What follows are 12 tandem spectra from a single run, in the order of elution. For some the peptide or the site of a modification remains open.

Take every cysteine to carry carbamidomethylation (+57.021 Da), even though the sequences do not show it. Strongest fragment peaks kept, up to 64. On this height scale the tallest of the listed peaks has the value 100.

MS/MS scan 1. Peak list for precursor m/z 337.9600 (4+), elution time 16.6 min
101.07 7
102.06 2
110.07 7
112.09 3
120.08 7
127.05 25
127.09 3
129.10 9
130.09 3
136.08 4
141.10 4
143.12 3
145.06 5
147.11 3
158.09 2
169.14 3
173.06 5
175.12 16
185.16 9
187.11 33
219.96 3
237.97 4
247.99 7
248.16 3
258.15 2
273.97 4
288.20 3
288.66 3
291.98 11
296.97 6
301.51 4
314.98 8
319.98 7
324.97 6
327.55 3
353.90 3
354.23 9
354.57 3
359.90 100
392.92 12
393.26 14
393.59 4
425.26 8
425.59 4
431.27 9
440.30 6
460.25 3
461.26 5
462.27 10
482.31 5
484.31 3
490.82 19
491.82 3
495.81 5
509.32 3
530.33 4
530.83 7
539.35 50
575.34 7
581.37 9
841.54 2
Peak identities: y1 = 175.12, y2 = 288.20, y5 = 581.37, y7^2+ = 440.30, y8^2+ = 490.82, y8^3+ = 327.55, y9^2+ = 539.35, y9^3+ = 359.90, y10^3+ = 392.92, y11^3+ = 431.27, b2 = 173.06, y1-NH3 = 158.09, y8-NH3^2+ = 482.31, y9-NH3^2+ = 530.83, a2 = 145.06, imm(R-NH3) = 112.09, y10^3+ isotope = 393.26
Suggested sequence: GDVPTK[Methyl]RPPVLR
Confidence in the match: 0.80
Other contenders: GDVPTKR[Methyl]PPVLR (prob. 0.05)

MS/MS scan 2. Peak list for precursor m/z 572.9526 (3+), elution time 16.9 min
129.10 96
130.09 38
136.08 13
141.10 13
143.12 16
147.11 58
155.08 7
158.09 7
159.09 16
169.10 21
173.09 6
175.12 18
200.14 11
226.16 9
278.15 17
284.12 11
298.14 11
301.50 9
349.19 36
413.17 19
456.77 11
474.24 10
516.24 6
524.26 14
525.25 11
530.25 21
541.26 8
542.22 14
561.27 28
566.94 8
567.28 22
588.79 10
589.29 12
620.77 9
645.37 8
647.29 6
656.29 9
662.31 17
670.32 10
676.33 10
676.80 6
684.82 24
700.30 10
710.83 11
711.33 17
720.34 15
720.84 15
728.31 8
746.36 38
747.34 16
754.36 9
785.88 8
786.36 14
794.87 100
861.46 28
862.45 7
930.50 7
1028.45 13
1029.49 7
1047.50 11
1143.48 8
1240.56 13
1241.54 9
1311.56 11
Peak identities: y1 = 147.11, y2 = 278.15, y3 = 349.19, y5 = 561.27, y6 = 662.31, y8 = 861.46, y9^2+ = 524.26, y10^2+ = 588.79, y12^2+ = 710.83, y13^2+ = 746.36, y14^2+ = 794.87, y14^3+ = 530.25, b2 = 226.16, b5 = 541.26, b6 = 670.32, b12^2+ = 684.82, b13^2+ = 720.34, b14^2+ = 785.88, y1-H2O = 129.10, y1-NH3 = 130.09, y14-NH3^2+ = 786.36, b13-H2O^2+ = 711.33, p-H2O^3+ = 566.94, p-NH3^3+ = 567.28, int(PA-CO) = 141.10, int(PA) = 169.10, int(GK[Methyl]) = 200.14, int(PDA) = 284.12, int(PAE) = 298.14, int(PAED) = 413.17, imm(W) = 159.09, y10^2+ isotope = 589.29, b13^2+ isotope = 720.84
Suggested sequence: KPAEDEWGK[Methyl]TPDAMK
Confidence in the match: 0.85
Other contenders: something unlisted (prob. 0.15)
Chemical formula: C75H117N19O25S
Precursor mass error: +9.9 ppm

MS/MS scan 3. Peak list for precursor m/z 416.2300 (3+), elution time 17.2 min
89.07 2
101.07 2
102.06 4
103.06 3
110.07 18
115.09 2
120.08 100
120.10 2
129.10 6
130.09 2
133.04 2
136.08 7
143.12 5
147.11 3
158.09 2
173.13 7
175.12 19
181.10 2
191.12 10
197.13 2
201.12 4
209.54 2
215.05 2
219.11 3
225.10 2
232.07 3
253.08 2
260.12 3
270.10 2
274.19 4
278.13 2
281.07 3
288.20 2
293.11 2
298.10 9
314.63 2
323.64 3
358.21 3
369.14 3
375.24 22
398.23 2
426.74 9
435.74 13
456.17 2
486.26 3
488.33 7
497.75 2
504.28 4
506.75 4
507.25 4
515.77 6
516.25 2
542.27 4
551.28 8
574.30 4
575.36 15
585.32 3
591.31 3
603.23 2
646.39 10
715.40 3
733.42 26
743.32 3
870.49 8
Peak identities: y1 = 175.12, y2 = 288.20, y3 = 375.24, y4 = 504.28, y5 = 591.31, y10^2+ = 574.30, b5 = 585.32, y1-NH3 = 158.09, y3-NH3 = 358.21, y4-H2O = 486.26, imm(E) = 102.06
Suggested sequence: VDK[Methyl]LDASESLR
Confidence in the match: 0.60
Other contenders: VDKLD[Methyl]ASESLR (prob. 0.15); VD[Methyl]KLDASESLR (prob. 0.15)

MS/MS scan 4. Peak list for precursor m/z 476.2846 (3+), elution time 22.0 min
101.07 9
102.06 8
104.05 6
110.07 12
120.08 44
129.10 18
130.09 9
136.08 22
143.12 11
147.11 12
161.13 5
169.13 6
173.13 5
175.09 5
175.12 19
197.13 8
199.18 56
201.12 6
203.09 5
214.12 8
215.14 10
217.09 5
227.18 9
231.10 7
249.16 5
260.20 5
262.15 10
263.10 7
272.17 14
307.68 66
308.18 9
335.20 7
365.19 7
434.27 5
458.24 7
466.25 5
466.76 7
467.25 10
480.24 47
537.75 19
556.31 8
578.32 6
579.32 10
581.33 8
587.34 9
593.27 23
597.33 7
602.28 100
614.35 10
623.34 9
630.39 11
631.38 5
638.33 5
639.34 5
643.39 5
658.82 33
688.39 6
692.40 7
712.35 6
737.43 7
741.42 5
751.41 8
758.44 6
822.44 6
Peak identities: y1 = 147.11, y5 = 630.39, y6 = 758.44, b5 = 556.31, b6^2+ = 335.20, y1-H2O = 129.10, y1-NH3 = 130.09, y6-NH3 = 741.42, imm(Q) = 101.07, imm(E) = 102.06
Suggested sequence: KVEAQLQE[Methyl]LQVK
Confidence in the match: 0.30
Other contenders: KVEAQLQELQVK[Methyl] (prob. 0.05); something unlisted (prob. 0.65)

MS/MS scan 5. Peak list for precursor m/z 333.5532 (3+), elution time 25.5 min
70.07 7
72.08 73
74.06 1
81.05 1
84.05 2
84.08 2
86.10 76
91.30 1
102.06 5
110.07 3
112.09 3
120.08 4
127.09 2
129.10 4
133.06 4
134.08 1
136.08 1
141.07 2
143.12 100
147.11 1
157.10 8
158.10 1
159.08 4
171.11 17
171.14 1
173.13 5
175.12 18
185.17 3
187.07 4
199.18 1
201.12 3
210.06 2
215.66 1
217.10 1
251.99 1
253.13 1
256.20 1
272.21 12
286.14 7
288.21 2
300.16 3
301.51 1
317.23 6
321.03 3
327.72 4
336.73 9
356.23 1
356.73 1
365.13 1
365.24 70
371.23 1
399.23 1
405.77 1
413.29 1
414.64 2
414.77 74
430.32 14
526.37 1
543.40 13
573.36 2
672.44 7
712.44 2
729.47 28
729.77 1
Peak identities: y1 = 175.12, y2 = 317.23, y3 = 430.32, y3^2+ = 215.66, y4 = 543.40, y4^2+ = 272.21, y5 = 672.44, y5^2+ = 336.73, y6 = 729.47, y6^2+ = 365.24, y7^2+ = 414.77, b2 = 171.11, y3-NH3 = 413.29, y4-NH3 = 526.37, y5-H2O^2+ = 327.72, y6-NH3 = 712.44, y6-H2O^2+ = 356.23, a2 = 143.12, int(VG-CO) = 129.10, int(VG) = 157.10, int(GE-CO) = 159.08, int(GE) = 187.07, int(IK[Methyl]) = 256.20, int(VGE) = 286.14, int(GEI) = 300.16, int(LVGE) = 399.23, imm(V) = 72.08, imm(E-H2O) = 84.05, imm(L/I) = 86.10, imm(E) = 102.06, imm(R-NH3) = 112.09
Suggested sequence: GLVGEIIK[Methyl]R
Confidence in the match: 0.90
Chemical formula: C45H83N13O12
Precursor mass error: +9.3 ppm

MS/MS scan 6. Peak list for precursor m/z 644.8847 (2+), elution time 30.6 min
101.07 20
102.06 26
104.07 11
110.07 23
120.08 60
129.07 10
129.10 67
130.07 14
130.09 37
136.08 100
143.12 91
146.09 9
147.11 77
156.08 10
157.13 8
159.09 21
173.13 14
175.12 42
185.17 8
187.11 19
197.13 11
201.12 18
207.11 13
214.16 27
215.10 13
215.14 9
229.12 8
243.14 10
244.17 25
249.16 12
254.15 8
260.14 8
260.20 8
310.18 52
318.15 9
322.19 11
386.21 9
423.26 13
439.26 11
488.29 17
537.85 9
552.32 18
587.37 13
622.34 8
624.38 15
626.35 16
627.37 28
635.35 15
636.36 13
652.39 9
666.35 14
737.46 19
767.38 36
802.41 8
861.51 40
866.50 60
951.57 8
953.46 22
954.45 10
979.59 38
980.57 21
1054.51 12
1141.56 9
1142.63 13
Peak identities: y1 = 147.11, y2 = 310.18, y3 = 423.26, y7 = 861.51, y10^2+ = 587.37, b2 = 215.10, b6 = 624.38, b7 = 737.46, b8 = 866.50, b9 = 979.59, y1-H2O = 129.10, y1-NH3 = 130.09, b5-H2O^2+ = 254.15, a2 = 187.11, p-NH3^2+ = 636.36, imm(E) = 102.06, imm(Y) = 136.08
Suggested sequence: DVAK[Methyl]PVIELYK
Confidence in the match: 0.85
Other contenders: something unlisted (prob. 0.15)
Chemical formula: C61H101N13O17
Precursor mass error: +8.5 ppm

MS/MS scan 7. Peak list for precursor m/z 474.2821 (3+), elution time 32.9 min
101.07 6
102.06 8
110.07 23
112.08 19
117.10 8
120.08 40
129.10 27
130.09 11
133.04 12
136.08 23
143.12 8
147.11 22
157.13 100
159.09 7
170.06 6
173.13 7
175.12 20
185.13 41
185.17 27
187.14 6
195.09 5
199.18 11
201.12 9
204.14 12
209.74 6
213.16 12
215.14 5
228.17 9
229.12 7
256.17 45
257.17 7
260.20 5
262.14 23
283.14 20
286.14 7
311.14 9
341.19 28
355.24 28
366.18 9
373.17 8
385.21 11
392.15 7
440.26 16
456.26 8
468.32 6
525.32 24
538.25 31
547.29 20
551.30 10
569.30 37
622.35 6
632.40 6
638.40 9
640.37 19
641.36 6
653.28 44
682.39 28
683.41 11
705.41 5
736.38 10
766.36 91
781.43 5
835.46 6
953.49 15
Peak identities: y1 = 147.11, y2 = 204.14, y3 = 341.19, y4 = 440.26, y5 = 569.30, y6 = 682.39, y9 = 953.49, b2 = 256.17, b3 = 355.24, b4 = 468.32, b6 = 640.37, y1-H2O = 129.10, y1-NH3 = 130.09, y5-H2O = 551.30, b6-H2O = 622.35, a2 = 228.17, int(LGD) = 286.14, int(EVH) = 366.18, int(VLGD) = 385.21, imm(E) = 102.06, imm(H) = 110.07
Suggested sequence: [Formyl]-VKVLGDVIEVHGK
Confidence in the match: 0.70
Other contenders: VK[Formyl]VLGDVIEVHGK (prob. 0.15)

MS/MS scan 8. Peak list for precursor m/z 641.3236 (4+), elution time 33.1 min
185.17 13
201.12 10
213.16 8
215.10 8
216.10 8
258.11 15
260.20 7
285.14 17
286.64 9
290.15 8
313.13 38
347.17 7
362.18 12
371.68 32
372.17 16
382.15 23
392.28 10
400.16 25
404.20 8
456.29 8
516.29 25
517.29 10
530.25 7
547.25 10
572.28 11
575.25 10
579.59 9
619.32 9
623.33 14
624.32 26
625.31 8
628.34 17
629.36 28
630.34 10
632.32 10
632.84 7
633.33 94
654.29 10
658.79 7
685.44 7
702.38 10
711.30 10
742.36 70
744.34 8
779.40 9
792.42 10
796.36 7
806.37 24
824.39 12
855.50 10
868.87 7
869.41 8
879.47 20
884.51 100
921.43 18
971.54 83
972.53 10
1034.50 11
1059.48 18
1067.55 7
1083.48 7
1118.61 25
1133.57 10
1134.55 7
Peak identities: y2 = 290.15, y3 = 347.17, y5 = 572.28, y5^2+ = 286.64, y7 = 742.36, y7^2+ = 371.68, y10 = 1059.48, y10^2+ = 530.25, y13^2+ = 658.79, b2 = 213.16, b12 = 1133.57, a2 = 185.17
Suggested sequence: IVPLP[Oxidation]GP[Oxidation]P[Oxidation]GAEGLP[Oxidation]GSP[Oxidation]GFP[Oxidation]GPQGDR
Confidence in the match: 0.20
Other contenders: IVP[Oxidation]LP[Oxidation]GPP[Oxidation]GAEGLP[Oxidation]GSP[Oxidation]GFP[Oxidation]GPQGDR (prob. 0.15); something unlisted (prob. 0.65)

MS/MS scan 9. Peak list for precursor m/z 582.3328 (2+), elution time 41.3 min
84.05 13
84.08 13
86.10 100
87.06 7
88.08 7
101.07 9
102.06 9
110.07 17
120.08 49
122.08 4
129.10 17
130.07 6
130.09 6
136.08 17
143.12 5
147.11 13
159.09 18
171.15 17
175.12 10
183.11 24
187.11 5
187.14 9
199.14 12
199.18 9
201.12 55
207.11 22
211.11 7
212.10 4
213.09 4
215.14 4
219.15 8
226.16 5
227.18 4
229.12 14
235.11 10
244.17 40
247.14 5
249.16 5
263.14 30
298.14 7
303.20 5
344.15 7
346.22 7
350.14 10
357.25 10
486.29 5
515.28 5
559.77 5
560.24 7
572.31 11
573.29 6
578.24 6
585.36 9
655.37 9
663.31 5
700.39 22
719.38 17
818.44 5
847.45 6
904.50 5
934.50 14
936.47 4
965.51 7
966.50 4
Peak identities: y1 = 147.11, y2 = 303.20, y4 = 515.28, y5 = 572.31, y6 = 719.38, y7 = 818.44, y8 = 965.51, b2 = 199.14, b3 = 346.22, y1-H2O = 129.10, y1-NH3 = 130.09, a2 = 171.15, imm(K-NH3) = 84.08, imm(F) = 120.08
Suggested sequence: VVFVFGPDK[Formyl]K
Confidence in the match: 0.75
Other contenders: something unlisted (prob. 0.25)

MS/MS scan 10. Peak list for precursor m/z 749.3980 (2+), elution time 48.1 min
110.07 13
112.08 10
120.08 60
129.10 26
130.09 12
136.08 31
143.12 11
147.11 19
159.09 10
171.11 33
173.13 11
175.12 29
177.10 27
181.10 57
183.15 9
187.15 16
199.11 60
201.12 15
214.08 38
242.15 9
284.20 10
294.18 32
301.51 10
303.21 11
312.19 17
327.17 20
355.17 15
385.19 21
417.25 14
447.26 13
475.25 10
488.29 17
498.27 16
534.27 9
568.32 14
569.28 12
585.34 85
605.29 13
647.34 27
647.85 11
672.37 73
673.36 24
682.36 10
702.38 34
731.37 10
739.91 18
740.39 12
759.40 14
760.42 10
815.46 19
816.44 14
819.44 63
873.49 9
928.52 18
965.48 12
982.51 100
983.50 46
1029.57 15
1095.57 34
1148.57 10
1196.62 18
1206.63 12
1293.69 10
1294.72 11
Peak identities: y1 = 147.11, y2 = 303.21, y3 = 417.25, y4 = 488.29, y5 = 585.34, y6 = 672.37, y7 = 819.44, y8 = 982.51, y9 = 1095.57, y10 = 1196.62, y11 = 1293.69, y11^2+ = 647.34, y1-H2O = 129.10, y1-NH3 = 130.09, y5-NH3 = 568.32, y8-NH3 = 965.48, b4-H2O = 385.19, b5-H2O = 498.27, a2 = 177.10, p-H2O^2+ = 740.39, int(PT-CO) = 171.11, int(PT-H2O) = 181.10, int(PT) = 199.11, int(PTI-H2O) = 294.18, int(PTI) = 312.19, imm(F) = 120.08, imm(Y) = 136.08
Suggested sequence: GFPTIYFSPANK[Formyl]K
Confidence in the match: 0.90
Chemical formula: C72H104N16O19
Precursor mass error: +10.1 ppm

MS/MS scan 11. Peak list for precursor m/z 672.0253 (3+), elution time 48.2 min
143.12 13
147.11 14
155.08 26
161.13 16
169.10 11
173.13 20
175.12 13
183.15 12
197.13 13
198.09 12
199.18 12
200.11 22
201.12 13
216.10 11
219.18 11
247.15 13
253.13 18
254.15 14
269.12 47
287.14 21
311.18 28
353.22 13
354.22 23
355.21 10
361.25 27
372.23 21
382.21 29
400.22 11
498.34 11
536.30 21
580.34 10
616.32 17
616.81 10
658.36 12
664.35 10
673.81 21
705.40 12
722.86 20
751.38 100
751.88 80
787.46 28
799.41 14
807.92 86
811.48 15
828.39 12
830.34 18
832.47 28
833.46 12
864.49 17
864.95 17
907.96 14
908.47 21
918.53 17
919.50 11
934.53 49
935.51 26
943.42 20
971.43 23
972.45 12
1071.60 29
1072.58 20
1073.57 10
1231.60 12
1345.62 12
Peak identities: no assignments
Suggested sequence: no peptide assigned

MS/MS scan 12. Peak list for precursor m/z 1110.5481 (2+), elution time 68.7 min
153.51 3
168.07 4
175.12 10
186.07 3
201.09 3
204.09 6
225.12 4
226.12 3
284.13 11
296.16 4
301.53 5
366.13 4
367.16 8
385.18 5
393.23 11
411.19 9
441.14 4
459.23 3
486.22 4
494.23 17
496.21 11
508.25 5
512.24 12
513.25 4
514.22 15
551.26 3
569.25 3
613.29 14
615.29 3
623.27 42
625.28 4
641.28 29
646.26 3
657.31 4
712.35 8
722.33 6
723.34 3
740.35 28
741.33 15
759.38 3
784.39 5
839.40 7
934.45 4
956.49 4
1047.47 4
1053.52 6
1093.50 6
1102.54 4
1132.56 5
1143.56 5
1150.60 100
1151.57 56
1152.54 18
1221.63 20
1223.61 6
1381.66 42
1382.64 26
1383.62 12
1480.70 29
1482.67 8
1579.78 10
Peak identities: y1 = 175.12, y3 = 393.23, y4 = 508.25, y6 = 784.39, y8 = 956.49, y9 = 1053.52, y10 = 1150.60, y11 = 1221.63, y12 = 1381.66, y13 = 1480.70, y14 = 1579.78, b2 = 225.12, b3 = 296.16, b4 = 411.19, b5 = 512.24, b6 = 641.28, b7 = 740.35, b8 = 839.40, y10-H2O = 1132.56, b5-H2O = 494.23, b6-H2O = 623.27, b7-H2O = 722.33, a6 = 613.29, a7 = 712.35, int(PAD) = 284.13, int(PADTE) = 514.22
Suggested sequence: [Formyl]-VPADTEVVCAPPTAYIDFAR
Confidence in the match: 0.90
Chemical formula: C99H150N24O32S
Precursor mass error: +11.2 ppm

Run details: Origin (species): Homo sapiens. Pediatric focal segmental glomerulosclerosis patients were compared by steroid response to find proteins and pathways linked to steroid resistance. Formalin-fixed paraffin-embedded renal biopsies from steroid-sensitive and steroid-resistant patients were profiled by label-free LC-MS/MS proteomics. Conditions of this sample: material: kidney biopsy, formalin-fixed paraffin-embedded; clinical group: focal segmental glomerulosclerosis (children). For digestion, trypsin was used. The instrument in this experiment was Q Exactive HF; ions were fragmented by HCD.